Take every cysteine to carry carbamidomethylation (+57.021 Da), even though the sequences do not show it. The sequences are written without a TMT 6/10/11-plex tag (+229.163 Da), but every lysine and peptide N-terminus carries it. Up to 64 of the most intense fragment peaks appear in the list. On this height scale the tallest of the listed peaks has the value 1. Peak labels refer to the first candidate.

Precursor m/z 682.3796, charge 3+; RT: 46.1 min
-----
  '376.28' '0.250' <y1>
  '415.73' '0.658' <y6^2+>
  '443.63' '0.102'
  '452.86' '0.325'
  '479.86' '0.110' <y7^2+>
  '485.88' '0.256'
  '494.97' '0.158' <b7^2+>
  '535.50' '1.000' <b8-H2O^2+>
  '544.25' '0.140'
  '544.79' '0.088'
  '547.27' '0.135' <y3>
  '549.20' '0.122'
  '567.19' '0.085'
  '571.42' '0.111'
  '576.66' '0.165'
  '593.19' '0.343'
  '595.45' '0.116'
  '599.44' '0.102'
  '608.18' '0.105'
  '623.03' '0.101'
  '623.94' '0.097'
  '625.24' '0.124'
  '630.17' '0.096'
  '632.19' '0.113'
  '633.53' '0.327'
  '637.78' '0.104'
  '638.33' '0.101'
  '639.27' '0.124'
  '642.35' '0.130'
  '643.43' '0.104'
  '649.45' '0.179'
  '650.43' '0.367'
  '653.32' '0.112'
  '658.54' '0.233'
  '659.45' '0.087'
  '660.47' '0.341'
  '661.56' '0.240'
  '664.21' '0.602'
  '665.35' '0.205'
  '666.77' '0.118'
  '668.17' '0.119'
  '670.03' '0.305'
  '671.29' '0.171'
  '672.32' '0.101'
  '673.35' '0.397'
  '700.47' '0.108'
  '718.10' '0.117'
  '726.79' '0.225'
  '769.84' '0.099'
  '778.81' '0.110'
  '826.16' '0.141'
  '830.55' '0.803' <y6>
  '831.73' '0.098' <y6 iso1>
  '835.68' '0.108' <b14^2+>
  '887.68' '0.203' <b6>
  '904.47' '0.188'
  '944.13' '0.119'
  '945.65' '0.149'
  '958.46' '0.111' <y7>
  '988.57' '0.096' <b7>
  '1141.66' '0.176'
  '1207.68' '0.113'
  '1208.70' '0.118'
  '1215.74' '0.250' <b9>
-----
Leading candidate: NETLSITVQPGEGNK
P(correct): 90%
Other contenders: nothing close
Precursor error: -1.8 ppm; Explained intensity: 31%; Cleavages seen: 6 of 14; Protein: Structural maintenance of chromosomes protein 6 (Smc6, Q924W5); Residues: 970-984; Species: Mus musculus; Measured neutral mass: 2044.117 Da

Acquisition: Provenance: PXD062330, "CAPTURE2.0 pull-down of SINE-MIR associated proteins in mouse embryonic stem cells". Taxonomy: Mus musculus. Sample conditions: strain: embryonic stem cells; material: cells; extract: CAPTURE2.0 biotin pull-down (biotinylated dCas9 with MIR-targeting sgRNAs). The peptides come from proteins digested with trypsin. Note that the data were acquired on Orbitrap Eclipse with CID fragmentation. Fragment masses are of low resolution, good to about 0.5 m/z.